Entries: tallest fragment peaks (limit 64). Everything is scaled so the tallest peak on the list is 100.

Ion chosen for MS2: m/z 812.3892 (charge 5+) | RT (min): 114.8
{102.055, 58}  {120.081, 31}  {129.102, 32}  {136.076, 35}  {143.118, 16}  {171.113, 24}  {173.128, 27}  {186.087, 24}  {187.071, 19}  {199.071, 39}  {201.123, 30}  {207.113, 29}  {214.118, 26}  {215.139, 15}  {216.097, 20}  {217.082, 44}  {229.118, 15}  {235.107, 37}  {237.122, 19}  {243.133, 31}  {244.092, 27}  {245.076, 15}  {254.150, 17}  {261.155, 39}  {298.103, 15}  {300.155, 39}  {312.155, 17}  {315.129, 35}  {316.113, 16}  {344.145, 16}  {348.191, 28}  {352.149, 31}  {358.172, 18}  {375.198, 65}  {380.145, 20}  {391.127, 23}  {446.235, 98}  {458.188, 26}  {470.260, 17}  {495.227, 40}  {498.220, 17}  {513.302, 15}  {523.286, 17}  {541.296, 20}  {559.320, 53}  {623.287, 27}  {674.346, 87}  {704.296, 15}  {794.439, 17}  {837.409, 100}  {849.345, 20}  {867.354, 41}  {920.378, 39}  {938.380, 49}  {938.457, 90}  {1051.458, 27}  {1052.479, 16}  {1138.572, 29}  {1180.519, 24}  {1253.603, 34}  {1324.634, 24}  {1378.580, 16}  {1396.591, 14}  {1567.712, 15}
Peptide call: SFIM(ox)GADEALESELGLGELAGLTVANEADSLTYDIANNK
Conf.: high, 90%
Explained intensity: 82%
Bond coverage: 18 of 38
Precursor neutral mass: 4056.910 Da
Order taken from the database: S1-F2, G5-A6, D7-E8, A9-E11, S12-E13, L14-A25, N26-E27, S30-L31, N38-K39
Peak assignments:
{102.055, 58}(immonium E)  {120.081, 31}(immonium F)  {129.102, 32}(y1-H2O)  {136.076, 35}(immonium Y)  {143.118, 16}(int(LG-CO))  {171.113, 24}(int(LG))  {173.128, 27}(int(TV-CO))  {186.087, 24}(int(AN))  {187.071, 19}(int(AD))  {199.071, 39}(int(ES-H2O))  {201.123, 30}(int(TV))  {207.113, 29}(a2)  {214.118, 26}(?)  {215.139, 15}(int(LT))  {216.097, 20}(int(NE-CO))  {217.082, 44}(int(ES))  {229.118, 15}(int(DI))  {235.107, 37}(b2)  {237.122, 19}(?)  {243.133, 31}(int(LE))  {244.092, 27}(int(NE))  {245.076, 15}(int(DE))  {254.150, 17}(?)  {261.155, 39}(y2)  {298.103, 15}(int(ADE-H2O))  {300.155, 39}(int(ELG))  {312.155, 17}(?)  {315.129, 35}(int(ANE))  {316.113, 16}(int(ADE))  {344.145, 16}(?)  {348.191, 28}(b3)  {352.149, 31}(?)  {358.172, 18}(y3-NH3)  {375.198, 65}(y3)  {380.145, 20}(int(TYD))  {391.127, 23}(int(M(ox)GAD))  {446.235, 98}(y4)  {458.188, 26}(?)  {470.260, 17}(?)  {495.227, 40}(b4)  {498.220, 17}(?)  {513.302, 15}(?)  {523.286, 17}(?)  {541.296, 20}(?)  {559.320, 53}(y5)  {623.287, 27}(b6)  {674.346, 87}(y6)  {704.296, 15}(?)  {794.439, 17}(?)  {837.409, 100}(y7)  {849.345, 20}(b8-H2O)  {867.354, 41}(b8)  {920.378, 39}(b9-H2O)  {938.380, 49}(?)  {938.457, 90}(y8)  {1051.458, 27}(?)  {1052.479, 16}(?)  {1138.572, 29}(y10)  {1180.519, 24}(b11)  {1253.603, 34}(y11)  {1324.634, 24}(y12)  {1378.580, 16}(b13-H2O)  {1396.591, 14}(b13)  {1567.712, 15}(y14)

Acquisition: Origin (species): Homo sapiens. Sample conditions: material: T lymphocyte nuclei; extract: TiO2 phosphopeptide enrichment; silac mix: resting vs IL-2 stimulated 5 min. The protease used was trypsin. Fragmentation | HCD.